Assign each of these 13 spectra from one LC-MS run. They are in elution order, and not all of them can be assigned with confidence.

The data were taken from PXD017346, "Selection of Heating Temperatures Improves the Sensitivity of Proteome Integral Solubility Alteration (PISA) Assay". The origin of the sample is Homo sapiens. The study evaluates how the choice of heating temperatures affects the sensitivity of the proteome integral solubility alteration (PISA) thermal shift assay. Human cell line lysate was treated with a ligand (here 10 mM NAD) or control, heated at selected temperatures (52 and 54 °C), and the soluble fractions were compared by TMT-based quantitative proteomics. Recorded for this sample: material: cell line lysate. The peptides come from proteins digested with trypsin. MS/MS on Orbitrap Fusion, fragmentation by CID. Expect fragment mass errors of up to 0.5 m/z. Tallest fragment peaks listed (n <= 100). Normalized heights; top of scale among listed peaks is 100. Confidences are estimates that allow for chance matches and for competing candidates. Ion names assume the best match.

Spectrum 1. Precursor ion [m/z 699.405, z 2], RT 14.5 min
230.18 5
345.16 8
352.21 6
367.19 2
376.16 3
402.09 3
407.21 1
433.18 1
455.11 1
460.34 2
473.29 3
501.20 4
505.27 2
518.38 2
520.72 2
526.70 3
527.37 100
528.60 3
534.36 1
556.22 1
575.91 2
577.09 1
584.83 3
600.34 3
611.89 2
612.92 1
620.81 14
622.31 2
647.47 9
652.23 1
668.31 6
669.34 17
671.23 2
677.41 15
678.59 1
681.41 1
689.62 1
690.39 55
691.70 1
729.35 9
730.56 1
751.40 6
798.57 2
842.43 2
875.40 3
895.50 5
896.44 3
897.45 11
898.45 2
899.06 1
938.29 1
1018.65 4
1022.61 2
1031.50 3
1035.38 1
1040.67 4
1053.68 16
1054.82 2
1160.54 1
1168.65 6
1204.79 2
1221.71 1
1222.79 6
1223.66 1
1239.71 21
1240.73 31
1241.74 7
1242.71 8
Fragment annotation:
mz,ion
376.16,y1
647.47,y4
798.57,y5
897.45,y6
1053.68,y8
527.37,y8(2+)
345.16,b1
402.09,b2
501.20,b3
600.34,b4
751.40,b5
473.29,a3
690.39,p-18(2+)
898.45,y6+i
1054.82,y8+i
Sequence: [+229.1629]-DGVVEITGK[+229.1629] plus a sodium ion in place of a proton (+21.982 Da), site not determined
Confidence: 90%
Protein match: Heat shock protein beta-1 (HSPB1, P04792)

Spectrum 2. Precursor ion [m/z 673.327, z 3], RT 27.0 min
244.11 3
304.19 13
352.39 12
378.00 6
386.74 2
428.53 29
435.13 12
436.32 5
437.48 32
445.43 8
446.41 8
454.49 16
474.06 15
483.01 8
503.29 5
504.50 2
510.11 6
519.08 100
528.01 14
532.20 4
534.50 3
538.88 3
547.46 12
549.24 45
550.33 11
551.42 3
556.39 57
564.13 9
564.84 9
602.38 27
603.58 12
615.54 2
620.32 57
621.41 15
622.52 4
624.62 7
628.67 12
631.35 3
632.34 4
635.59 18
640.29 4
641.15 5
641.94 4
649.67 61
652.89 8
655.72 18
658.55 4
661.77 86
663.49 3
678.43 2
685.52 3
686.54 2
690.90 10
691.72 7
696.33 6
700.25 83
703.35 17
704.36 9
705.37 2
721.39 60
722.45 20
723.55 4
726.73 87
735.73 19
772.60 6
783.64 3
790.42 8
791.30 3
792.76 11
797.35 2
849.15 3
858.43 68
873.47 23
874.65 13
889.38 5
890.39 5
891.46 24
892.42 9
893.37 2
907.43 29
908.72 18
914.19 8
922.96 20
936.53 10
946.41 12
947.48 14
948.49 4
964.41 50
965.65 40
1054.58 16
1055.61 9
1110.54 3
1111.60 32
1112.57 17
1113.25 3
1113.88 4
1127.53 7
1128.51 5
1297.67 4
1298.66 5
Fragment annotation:
mz,ion
304.19,y2
435.13,y3
549.24,y4
620.32,y5
721.39,y6
907.43,y7
454.49,y7(2+)
964.41,y8
1127.53,y9
564.13,y9(2+)
658.55,y11(2+)
503.29,b2
602.38,b3
790.42,b5
891.46,b6
1054.58,b7
528.01,b7(2+)
1111.60,b8
556.39,b8(2+)
1297.67,b9
649.67,b9(2+)
700.25,b10(2+)
735.73,b11(2+)
792.76,b12(2+)
532.20,y4-17
889.38,y7-18
890.39,y7-17
445.43,y7-18(2+)
946.41,y8-18
1110.54,y9-17
873.47,b6-18
519.08,b7-18(2+)
547.46,b8-18(2+)
690.90,b10-18(2+)
703.35,b4 or y6-18
436.32,y3+i
550.33,y4+i
603.58,b3+i
621.41,y5+i
722.45,y6+i
791.30,b5+i
874.65,b6-18+i
892.42,b6+i
1055.61,b7+i
1112.57,b8+i
1128.51,y9+i
Sequence: [+229.1629]-C[+57.0215]IVTSTYGWTANMER
Confidence: 99%
Mods: a TMT 6/10/11-plex tag on the N-terminus and carbamidomethylation on C1; Explained intensity: 60%; Bond coverage: 12 of 14; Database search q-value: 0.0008; Order not shown by the fragments: C1-I2, E14-R15

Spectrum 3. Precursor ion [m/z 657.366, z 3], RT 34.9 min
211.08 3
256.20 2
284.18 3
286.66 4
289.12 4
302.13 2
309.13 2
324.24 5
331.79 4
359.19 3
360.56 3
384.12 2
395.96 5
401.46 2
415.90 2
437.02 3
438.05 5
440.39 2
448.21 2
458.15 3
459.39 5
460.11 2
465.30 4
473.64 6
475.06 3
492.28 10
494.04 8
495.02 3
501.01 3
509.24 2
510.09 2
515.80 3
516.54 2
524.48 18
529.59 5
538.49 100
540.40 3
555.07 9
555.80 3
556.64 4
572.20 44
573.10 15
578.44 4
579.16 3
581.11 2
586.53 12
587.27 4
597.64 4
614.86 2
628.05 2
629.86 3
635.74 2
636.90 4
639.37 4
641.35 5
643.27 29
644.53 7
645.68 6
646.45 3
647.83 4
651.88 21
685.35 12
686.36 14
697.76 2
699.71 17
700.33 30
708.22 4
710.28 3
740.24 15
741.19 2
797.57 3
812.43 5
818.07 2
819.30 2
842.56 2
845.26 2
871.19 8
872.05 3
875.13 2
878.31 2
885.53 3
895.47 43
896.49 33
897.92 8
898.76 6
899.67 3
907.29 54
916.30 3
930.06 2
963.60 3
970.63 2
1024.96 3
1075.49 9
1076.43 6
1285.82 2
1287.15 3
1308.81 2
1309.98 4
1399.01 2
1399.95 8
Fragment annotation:
mz,ion
289.12,y2
572.20,y4
685.35,y5
895.47,y7
448.21,y7(2+)
1308.81,y12
740.24,y13(2+)
797.57,y14(2+)
492.28,b2
1075.49,b8
538.49,b8(2+)
586.53,b9(2+)
1285.82,b10
643.27,b10(2+)
700.33,b11(2+)
458.15,y3-17
573.10,y4+i
1076.43,b8+i
Sequence: [+229.1629]-FDR[+14.0157]GVGAEPLLPWNR
Confidence: 90%
Mods: a TMT 6/10/11-plex tag on the N-terminus and methylation on R3; Explained intensity: 45%; Bond coverage: 8 of 14; Protein match: 5'-3' exoribonuclease 2 (XRN2, Q9H0D6); Order not shown by the fragments: G4-E8, P12-W13, N14-R15

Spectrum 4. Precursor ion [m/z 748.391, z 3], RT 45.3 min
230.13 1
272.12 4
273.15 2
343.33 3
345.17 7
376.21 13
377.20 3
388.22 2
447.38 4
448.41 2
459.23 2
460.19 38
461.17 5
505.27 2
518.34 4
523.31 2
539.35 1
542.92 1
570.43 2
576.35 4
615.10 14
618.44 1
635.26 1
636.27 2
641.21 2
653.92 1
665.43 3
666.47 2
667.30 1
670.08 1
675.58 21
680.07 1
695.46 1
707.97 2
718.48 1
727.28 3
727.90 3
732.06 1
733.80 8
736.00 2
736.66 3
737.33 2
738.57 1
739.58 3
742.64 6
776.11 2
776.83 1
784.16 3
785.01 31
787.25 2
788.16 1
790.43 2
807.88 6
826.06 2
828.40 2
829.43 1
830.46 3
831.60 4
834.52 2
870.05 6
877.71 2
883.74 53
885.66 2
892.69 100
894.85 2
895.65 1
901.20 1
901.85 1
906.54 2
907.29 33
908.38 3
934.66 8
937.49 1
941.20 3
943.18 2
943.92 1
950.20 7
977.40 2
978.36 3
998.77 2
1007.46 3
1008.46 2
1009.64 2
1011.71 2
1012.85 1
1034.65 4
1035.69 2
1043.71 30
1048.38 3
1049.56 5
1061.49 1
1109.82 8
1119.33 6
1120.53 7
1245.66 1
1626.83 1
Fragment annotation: no ion series assigned
Sequence: no reliable match

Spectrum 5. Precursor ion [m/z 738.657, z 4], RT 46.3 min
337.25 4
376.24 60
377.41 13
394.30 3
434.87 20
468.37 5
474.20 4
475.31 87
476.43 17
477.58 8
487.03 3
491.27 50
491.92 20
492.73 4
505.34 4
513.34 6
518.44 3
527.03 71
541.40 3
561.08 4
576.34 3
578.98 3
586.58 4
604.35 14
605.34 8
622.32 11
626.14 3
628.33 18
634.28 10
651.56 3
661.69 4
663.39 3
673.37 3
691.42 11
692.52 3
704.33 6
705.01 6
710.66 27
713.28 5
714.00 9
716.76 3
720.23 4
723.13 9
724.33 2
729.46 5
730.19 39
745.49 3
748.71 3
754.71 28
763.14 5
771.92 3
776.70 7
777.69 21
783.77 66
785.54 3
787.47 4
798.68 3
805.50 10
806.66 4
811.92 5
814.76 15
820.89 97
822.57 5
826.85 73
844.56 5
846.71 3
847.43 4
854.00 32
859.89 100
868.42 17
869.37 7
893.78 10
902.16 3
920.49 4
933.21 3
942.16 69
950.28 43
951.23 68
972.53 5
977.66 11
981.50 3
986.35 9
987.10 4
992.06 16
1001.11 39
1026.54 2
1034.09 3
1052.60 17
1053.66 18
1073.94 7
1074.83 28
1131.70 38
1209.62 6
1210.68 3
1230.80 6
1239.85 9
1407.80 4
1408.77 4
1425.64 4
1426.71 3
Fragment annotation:
mz,ion
376.24,y1
475.31,y2
604.35,y3
691.42,y4
805.50,y5
1053.66,y7
754.71,y11(2+)
634.28,y15(3+)
986.35,y16(2+)
513.34,b3
868.42,b6
434.87,b6(2+)
981.50,b7
491.27,b7(2+)
1052.60,b8
723.13,b12(2+)
893.78,b15(2+)
673.37,y4-18
787.47,y5-18
714.00,b12-18(2+)
950.28,b16(2+) or y15(2+)
377.41,y1+i
476.43,y2+i
692.52,y4+i
806.66,y5+i
869.37,b6+i
Sequence: [+229.1629]-PADLQNLAPGTHPPFITFNSEVK[+229.1629]
Confidence: 99%
Mods: a TMT 6/10/11-plex tag on the N-terminus and a TMT 6/10/11-plex tag on K23; Explained intensity: 31%; Bond coverage: 12 of 22; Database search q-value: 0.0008; Protein match: Chloride intracellular channel protein 4 (CLIC4, Q9Y696); Order not shown by the fragments: P1-D3, L4-N6, P9-H12, P13-F15, T17-F18

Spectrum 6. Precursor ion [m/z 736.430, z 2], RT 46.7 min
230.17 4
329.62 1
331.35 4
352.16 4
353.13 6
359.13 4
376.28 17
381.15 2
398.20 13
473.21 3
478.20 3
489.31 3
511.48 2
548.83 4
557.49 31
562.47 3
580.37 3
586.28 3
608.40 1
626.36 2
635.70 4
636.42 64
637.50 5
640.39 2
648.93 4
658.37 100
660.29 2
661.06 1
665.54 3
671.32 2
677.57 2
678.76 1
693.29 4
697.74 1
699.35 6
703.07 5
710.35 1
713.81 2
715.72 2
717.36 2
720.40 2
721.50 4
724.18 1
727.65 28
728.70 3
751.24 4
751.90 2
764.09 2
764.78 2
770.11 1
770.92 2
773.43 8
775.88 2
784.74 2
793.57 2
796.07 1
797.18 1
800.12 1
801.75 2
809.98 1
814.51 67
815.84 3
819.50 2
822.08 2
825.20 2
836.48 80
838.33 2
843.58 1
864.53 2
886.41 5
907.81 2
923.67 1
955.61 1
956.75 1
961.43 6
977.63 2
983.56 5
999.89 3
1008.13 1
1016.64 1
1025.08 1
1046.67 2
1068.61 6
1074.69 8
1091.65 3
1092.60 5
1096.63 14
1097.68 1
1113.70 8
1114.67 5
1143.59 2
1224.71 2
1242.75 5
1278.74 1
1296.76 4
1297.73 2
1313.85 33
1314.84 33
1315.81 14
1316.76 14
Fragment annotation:
mz,ion
376.28,y1
489.31,y2
636.42,y3
773.43,y4
886.41,y5
1113.70,y7
557.49,y7(2+)
473.21,b2
586.28,b3
699.35,b4
836.48,b5
983.56,b6
1096.63,b7
331.35,a1
1068.61,a7
727.65,p-18(2+)
637.50,y3+i
1097.68,b7+i
1114.67,y7+i
Sequence: [+229.1629]-ENLLDFIK[+229.1629] + a sodium ion in place of a proton (+21.982 Da) (site open)
Confidence: 90%
Protein match: Protein disulfide-isomerase (P4HB, P07237)

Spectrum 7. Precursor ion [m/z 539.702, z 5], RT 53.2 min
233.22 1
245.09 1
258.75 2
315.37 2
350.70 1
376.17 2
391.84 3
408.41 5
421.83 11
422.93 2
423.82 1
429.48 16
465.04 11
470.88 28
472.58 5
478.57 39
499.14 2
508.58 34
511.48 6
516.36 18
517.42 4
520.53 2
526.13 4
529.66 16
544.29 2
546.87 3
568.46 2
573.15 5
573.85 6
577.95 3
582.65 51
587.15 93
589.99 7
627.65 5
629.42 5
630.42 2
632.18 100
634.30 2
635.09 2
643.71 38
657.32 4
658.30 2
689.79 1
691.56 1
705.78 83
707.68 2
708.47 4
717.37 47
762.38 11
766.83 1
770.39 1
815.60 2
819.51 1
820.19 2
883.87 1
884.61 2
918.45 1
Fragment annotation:
mz,ion
516.36,y3
629.42,y4
408.41,y6(2+)
465.04,y7(2+)
529.66,y8(2+)
587.15,y9(2+)
643.71,y10(2+)
717.37,y11(2+)
582.65,b9(2+)
632.18,b10(2+)
705.78,b11(2+)
762.38,b12(2+)
517.42,y3+i
630.42,y4+i
Sequence: [+229.1629]-VAEEHAPSIVFIDEIDAIGT[-18.0106]K[+229.1629]
Confidence: 85%
Competing matches: something else (15%)
Mods: a TMT 6/10/11-plex tag on the N-terminus, dehydration on T20 and a TMT 6/10/11-plex tag on K21; Explained intensity: 68%; Bond coverage: 9 of 20; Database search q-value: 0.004; Protein match: 26S proteasome regulatory subunit 4 (PSMC1, P62191); Order not shown by the fragments: V1-I9, D16-A17, G19-K21

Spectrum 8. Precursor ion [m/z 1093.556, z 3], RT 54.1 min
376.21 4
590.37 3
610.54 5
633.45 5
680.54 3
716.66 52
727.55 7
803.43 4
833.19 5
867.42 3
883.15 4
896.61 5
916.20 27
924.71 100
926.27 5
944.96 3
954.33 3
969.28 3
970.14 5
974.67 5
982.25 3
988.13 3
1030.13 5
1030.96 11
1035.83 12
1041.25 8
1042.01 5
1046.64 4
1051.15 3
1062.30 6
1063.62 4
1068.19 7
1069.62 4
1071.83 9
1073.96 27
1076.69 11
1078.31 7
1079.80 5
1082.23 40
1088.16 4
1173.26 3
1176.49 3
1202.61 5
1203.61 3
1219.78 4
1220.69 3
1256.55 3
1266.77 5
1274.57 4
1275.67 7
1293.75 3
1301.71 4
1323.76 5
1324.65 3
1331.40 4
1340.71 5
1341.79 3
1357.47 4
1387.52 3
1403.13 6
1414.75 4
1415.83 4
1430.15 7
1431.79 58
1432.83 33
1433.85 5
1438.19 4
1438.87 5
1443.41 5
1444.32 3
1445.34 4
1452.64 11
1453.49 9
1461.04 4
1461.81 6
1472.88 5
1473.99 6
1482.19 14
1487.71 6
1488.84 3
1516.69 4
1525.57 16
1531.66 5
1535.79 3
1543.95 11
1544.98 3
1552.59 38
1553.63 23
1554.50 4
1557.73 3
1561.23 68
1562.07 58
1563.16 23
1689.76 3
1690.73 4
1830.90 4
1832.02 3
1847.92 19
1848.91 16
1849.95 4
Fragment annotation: no ion series assigned
Sequence: unknown

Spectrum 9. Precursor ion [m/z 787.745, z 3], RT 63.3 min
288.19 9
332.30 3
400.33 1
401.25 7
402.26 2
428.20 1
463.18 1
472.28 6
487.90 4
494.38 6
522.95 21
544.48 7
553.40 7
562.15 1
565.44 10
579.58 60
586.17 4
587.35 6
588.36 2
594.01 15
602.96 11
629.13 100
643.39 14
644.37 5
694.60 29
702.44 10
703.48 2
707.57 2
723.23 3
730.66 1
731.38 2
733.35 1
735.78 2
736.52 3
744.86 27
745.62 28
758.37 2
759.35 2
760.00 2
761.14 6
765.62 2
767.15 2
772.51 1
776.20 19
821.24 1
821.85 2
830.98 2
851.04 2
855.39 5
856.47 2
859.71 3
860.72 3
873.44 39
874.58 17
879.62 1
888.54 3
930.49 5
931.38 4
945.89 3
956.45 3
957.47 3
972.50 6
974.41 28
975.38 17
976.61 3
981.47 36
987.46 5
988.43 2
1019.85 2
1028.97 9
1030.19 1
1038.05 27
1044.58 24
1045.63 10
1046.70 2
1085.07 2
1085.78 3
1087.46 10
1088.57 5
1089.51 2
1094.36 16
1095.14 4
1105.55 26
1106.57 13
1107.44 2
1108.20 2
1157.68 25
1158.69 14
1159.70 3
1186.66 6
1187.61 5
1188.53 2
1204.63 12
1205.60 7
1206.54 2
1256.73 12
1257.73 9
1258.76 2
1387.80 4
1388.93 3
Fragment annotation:
mz,ion
288.19,y2
401.25,y3
472.28,y4
643.39,y6
758.37,y7
873.44,y8
974.41,y9
487.90,y9(2+)
1105.55,y10
553.40,y10(2+)
1204.63,y11
602.96,y11(2+)
587.35,b3
702.44,b4
930.49,b6
987.46,b7
1044.58,b8
522.95,b8(2+)
1157.68,b9
579.58,b9(2+)
1256.73,b10
629.13,b10(2+)
1387.80,b11
694.60,b11(2+)
744.86,b12(2+)
981.47,b17(2+)
1094.36,b19(2+)
855.39,y8-18
956.45,y9-18
1186.66,y11-18
594.01,y11-18(2+)
851.04,b14-18(2+)
402.26,y3+i
588.36,b3+i
644.37,y6+i
703.48,b4+i
874.58,y8+i
931.38,b6+i
975.38,y9+i
988.43,b7+i
1045.63,b8+i
1106.57,y10+i
1158.69,b9+i
1205.60,y11+i
1257.73,b10+i
1388.93,b11+i
Sequence: [+229.1629]-MLLDPMGGIVMTN[+0.9840]DGNAILR
Confidence: 80%
Competing matches: [+229.1629]-MLLDPMGGIVMTNDGN[+0.9840]AILR (10%)
Too few site-determining ions to place the modification firmly.
Protein match: T-complex protein 1 subunit gamma (CCT3, P49368)

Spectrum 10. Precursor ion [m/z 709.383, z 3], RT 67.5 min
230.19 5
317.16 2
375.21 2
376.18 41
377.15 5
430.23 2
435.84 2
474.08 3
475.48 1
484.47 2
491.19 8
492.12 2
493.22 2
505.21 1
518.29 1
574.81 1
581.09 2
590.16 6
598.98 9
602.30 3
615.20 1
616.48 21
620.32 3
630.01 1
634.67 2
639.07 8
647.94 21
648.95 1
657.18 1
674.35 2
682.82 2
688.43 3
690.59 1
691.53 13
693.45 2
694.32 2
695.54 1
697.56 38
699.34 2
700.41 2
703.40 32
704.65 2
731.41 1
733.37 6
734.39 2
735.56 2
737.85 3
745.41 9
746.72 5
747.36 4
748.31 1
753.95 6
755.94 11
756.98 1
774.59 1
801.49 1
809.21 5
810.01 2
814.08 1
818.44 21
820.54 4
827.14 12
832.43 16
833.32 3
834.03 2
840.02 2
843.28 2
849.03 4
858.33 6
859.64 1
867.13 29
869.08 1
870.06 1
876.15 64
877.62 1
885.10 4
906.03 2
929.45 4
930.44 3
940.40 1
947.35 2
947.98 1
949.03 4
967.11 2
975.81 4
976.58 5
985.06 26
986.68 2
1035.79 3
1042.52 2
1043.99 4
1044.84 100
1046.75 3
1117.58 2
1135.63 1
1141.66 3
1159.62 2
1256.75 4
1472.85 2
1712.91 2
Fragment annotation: no ion series assigned
Sequence: unassigned

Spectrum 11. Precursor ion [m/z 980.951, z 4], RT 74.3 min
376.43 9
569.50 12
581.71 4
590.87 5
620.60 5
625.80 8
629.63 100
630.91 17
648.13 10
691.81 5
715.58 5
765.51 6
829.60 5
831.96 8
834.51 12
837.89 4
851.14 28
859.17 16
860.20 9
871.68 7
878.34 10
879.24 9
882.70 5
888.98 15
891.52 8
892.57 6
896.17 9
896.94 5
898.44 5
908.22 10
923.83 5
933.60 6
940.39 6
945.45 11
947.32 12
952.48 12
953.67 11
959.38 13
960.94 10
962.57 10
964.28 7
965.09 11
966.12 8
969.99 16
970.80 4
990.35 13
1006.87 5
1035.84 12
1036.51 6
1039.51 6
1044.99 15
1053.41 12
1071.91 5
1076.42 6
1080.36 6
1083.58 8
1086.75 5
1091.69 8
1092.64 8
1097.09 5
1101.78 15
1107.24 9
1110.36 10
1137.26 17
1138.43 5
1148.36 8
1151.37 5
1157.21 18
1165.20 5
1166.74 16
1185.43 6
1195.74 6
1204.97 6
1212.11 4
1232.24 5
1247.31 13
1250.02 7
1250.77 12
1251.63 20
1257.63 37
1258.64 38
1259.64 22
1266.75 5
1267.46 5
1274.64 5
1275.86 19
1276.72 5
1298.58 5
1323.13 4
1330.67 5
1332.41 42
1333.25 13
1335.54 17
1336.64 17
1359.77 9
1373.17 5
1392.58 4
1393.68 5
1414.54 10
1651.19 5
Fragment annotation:
mz,ion
648.13,y6
834.51,y7
891.52,y8
962.57,y9
1257.63,y12
629.63,y12(2+)
952.48,y18(2+)
1335.54,y24(2+)
859.17,b7
990.35,b8
1137.26,b9
1247.31,b20(2+)
1275.86,b21(2+)
1332.41,b22(2+)
860.20,b7+i
892.57,y8+i
1138.43,b9+i
Sequence: [+229.1629]-AAGDDEAMFIDENFC[+57.0215]TALEYGLPPTAGWGMGIDR at M+1
Confidence: 75%
Competing matches: [+229.1629]-AAGDDEAMFIDEN[+0.9840]FC[+57.0215]TALEYGLPPTAGWGMGIDR (15%)
The extra dalton could be deamidation or an isotope peak.
Protein match: Lysine--tRNA ligase (KARS1, Q15046)

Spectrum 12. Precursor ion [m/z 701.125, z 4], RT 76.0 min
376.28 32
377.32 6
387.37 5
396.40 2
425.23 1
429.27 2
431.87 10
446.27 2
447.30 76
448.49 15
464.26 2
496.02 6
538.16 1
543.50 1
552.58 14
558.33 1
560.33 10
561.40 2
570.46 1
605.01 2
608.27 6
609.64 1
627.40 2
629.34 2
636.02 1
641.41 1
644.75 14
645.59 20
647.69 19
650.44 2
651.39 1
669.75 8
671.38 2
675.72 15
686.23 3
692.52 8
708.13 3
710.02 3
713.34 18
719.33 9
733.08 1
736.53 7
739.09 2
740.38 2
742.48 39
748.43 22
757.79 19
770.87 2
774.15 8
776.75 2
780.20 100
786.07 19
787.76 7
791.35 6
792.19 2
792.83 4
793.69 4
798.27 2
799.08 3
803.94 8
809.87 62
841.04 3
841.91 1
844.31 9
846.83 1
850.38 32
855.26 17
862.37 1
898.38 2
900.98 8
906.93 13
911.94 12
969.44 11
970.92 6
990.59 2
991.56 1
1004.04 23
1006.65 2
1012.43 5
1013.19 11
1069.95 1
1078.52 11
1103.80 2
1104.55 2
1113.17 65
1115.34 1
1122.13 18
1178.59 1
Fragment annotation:
mz,ion
376.28,y1
447.30,y2
560.33,y3
708.13,y11(2+)
757.79,y12(2+)
850.38,y14(2+)
906.93,y15(2+)
464.26,b2
791.35,b5
431.87,b6(2+)
990.59,b7
900.98,b15(2+)
969.44,b16(2+)
1012.43,b17(2+)
1078.52,b18(2+)
429.27,y2-18
446.27,b2-18
844.31,b14(2+) or b6-18
377.32,y1+i
448.49,y2+i
792.19,b5+i
991.56,b7+i
Sequence: [+229.1629]-YAPTEAQLNAVDALIDSMSLAK[+229.1629], carrying a sodium ion in place of a proton (+21.982 Da) at an undetermined site
Confidence: 90%
Protein match: X-ray repair cross-complementing protein 5 (XRCC5, P13010)

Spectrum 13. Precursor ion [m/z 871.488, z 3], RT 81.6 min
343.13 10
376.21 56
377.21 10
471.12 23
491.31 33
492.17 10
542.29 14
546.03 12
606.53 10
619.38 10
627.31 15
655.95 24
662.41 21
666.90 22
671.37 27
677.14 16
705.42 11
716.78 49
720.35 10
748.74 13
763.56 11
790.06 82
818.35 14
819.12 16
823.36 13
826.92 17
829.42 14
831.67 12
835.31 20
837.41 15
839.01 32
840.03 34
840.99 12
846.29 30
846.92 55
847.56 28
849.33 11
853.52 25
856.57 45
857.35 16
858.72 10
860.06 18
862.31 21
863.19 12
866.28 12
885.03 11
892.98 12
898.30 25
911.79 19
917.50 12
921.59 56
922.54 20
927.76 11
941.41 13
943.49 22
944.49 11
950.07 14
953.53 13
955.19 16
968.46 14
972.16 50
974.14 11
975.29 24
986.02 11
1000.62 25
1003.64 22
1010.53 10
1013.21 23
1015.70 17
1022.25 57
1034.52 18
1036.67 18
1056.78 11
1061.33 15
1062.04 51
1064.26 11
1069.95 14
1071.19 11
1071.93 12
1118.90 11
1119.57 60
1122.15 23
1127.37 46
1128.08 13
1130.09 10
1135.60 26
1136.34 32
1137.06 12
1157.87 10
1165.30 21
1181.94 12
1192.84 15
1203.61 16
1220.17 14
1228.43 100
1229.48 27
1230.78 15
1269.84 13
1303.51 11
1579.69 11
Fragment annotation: no ion series assigned
Sequence: no reliable match